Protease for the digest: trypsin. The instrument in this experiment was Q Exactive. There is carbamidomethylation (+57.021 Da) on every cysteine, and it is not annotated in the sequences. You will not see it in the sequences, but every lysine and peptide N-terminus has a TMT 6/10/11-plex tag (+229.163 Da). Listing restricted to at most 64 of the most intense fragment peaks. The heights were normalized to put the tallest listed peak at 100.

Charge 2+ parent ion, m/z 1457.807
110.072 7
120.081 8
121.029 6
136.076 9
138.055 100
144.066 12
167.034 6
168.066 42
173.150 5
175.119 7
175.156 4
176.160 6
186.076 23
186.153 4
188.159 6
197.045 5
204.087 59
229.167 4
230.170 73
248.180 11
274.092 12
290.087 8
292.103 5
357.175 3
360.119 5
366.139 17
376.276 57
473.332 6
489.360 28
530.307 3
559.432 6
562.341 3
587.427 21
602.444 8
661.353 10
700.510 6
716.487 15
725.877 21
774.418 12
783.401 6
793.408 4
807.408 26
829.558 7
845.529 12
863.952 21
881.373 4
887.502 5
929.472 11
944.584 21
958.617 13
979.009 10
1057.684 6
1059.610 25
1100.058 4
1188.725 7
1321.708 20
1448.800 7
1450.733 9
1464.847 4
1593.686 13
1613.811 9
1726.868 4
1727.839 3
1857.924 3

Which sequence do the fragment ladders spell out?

Given a precursor m/z of 1457.807 and a charge of 2+, the neutral mass equals 2913.599 Da.

y series, C-terminal end first, starting from the mass of water plus a proton (19.018):
y1 376.276: +357.258 = K(+229.16)
y2 489.360: +113.084 = L/I
y3 602.444: +113.084 = L/I
y4 716.487: +114.043 = N
y5 845.529: +129.042 = E
y6 958.617: +113.088 = L/I
y7 1057.684: +99.067 = V
y8 1188.725: +131.041 = M
The whole peptide (MH+) lies 1725.88 above the last y ion, matching an unassigned stretch

b ions read from the N-terminal end; the starting point is a proton (1.007):
b1 587.427: +586.420 = K(+229.16) with the terminal +229.16
b2 700.510: +113.083 = L/I
b3 829.558: +129.048 = E
b4 944.584: +115.026 = D
b5 1059.610: +115.026 = D
b7 1321.708: +262.098 = maybe D + F, or M + M; order not shown
b8 1450.733: +129.025 = E
b9 1613.811: +163.078 = Y
b11 1857.924: +244.113 = maybe F + P, or L/I + M; order not shown

From b 1613.811, y 1188.725 and the neutral mass: 113.08 = L/I

That gives KLEDD<262.098>EYLMVLENLLK; these steps do not settle the rest. L stands for leucine or isoleucine, which have the same mass.

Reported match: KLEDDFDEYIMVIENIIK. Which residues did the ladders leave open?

FD accounts for the 262.098 gap (calc. 262.095).
Calculated mass 2913.602 Da; observed 2913.599 Da.

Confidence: 0.99
Peak assignments: [(230.170, "whole tag"), (376.276, "y1"), (489.360, "y2"), (807.408, "b9++"), (1059.610, "b5"), (587.427, "b1"), (863.952, "b10++"), (944.584, "b4"), (1321.708, "b7"), (716.487, "y4"), (958.617, "y6"), (845.529, "y5"), (929.472, "b11++"), (979.009, "b12++"), (1613.811, "b9"), (1450.733, "b8"), (136.076, "imm. Y"), (120.081, "imm. F"), (602.444, "y3"), (829.558, "b3"), (1188.725, "y8"), (1448.800, "parent-H2O++"), (700.510, "b2"), (559.432, "a1"), (1057.684, "y7"), (1100.058, "b14++"), (1857.924, "b11"), (357.175, "internal IEN")]